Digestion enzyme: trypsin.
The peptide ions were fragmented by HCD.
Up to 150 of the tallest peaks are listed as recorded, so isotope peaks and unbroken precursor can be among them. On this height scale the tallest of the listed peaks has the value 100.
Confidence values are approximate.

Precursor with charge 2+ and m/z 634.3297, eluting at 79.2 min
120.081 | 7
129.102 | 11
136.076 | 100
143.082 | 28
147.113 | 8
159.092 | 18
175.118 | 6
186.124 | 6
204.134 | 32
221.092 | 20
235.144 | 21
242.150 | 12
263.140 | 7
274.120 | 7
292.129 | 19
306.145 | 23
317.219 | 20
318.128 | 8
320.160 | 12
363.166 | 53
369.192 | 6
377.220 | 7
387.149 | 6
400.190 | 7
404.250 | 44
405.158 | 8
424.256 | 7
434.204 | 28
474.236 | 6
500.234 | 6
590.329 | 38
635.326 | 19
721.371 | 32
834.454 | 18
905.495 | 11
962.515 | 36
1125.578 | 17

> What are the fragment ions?
- y1, 147.113
- y2, 204.134
- y3, 317.219
- y4, 404.250
- y5, 590.329
- y6, 721.371
- y7, 834.454
- y8, 905.495
- y9, 962.515
- y10, 1125.578
- b1, 143.082
- b2, 306.145
- b3, 363.166
- b4, 434.204
- y1-H2O, 129.102
- y2-H2O, 186.124
- internal-YG, 221.092
- internal-GAL, 242.150
- internal-WS, 274.120
- internal-YGA, 292.129
- internal-MW, 318.128
- internal-MWS-H2O, 387.149
- internal-MWS, 405.158
- Y immonium, 136.076
- W immonium, 159.092

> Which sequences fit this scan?
1. (+43.01)-VYGALMWSLGK (0.99)

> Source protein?
EH domain-containing protein 3 (EHD3, Q9NZN3), residues 232 to 242 (other genes whose proteins hold it: 2).

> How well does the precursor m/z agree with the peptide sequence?
We calculate m/z 634.3288, so the error is +1.4 ppm.